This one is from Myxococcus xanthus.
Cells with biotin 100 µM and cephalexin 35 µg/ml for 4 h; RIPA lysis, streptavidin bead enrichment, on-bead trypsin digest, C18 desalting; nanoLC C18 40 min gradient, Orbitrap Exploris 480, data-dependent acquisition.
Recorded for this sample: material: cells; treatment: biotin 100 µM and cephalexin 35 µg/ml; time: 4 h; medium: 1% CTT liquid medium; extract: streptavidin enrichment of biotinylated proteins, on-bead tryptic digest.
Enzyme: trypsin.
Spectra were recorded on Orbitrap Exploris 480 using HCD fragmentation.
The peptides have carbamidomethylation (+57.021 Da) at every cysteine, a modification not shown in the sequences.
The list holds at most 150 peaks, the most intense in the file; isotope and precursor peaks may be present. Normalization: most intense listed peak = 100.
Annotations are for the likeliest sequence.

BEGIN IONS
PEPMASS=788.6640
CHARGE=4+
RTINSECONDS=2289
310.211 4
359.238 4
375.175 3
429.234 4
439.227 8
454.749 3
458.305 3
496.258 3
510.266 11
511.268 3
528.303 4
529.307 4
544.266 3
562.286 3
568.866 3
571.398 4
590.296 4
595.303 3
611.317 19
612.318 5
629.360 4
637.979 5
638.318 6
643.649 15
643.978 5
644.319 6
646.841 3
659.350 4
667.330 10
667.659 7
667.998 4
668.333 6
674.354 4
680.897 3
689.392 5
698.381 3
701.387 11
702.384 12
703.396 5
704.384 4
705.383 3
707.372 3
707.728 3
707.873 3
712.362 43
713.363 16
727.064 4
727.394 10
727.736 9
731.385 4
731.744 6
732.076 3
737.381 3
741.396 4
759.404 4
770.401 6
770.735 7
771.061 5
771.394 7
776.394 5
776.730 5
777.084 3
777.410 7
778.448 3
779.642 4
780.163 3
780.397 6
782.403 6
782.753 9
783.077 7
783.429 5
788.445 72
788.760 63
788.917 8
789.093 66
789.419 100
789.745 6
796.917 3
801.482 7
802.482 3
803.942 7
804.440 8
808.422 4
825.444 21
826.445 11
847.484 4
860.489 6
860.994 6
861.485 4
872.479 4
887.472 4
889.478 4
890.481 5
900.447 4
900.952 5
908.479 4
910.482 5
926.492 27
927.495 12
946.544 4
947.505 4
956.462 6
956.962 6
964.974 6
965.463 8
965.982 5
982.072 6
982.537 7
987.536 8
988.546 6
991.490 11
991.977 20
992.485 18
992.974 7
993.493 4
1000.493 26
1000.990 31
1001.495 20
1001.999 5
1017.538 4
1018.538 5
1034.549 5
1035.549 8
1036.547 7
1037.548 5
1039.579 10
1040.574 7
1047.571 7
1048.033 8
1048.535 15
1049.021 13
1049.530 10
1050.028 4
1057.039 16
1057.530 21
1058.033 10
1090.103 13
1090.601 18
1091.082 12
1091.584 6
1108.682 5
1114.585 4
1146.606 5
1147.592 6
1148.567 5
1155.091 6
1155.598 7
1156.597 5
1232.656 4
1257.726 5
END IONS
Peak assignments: 439.227: y3; 454.749: y8-H2O++; 510.266: y4; 511.268: y4 isotope; 562.286: b15+++; 611.317: y5; 612.318: y5 isotope; 643.649: b17+++; 643.978: b17+++ isotope; 667.330: b18+++; 667.659: b18+++ isotope; 667.998: b18+++ 2nd isotope; 668.333: b18+++ 3rd isotope; 712.362: y6; 713.363: y6 isotope; 776.394: b21+++; 776.730: b21+++ isotope; 808.422: y7-NH3; 825.444: y7; 826.445: y7 isotope; 900.447: b16++; 900.952: b16++ isotope; 908.479: y8-H2O; 926.492: y8; 927.495: y8 isotope; 956.462: b17-NH3++; 956.962: b17-NH3++ isotope; 964.974: b17++; 991.490: b18-H2O++; 991.977: b18-NH3++; 992.485: b18-NH3++ isotope; 1000.493: b18++; 1000.990: b18++ isotope; 1001.495: b18++ 2nd isotope; 1001.999: b18++ 3rd isotope; 1039.579: y9; 1040.574: y9 isotope; 1048.033: b19-H2O++; 1048.535: b19-H2O++ isotope; 1057.039: b19++; 1155.091: b21-H2O++; 1155.598: b21-H2O++ isotope
Candidate peptides: {"QLKEHGLSPDHIDITDEALLTLTTAYTR": "90%"}
Mods: none
Chemical formula: C138H223N37O47
Theoretical neutral mass: 3150.6197 Da
Precursor mass error: +2.3 ppm
Neutral mass: 3150.627 Da
Order not fixed by the main ion series: Q1-T15, Y26-R28
Likely interfering peptide: VDTLVITSWNPVFSVPADTGLK/3 at m/z 787.09, with 429.234: b4; 528.303: b5; 701.387: y7; 1034.549: y10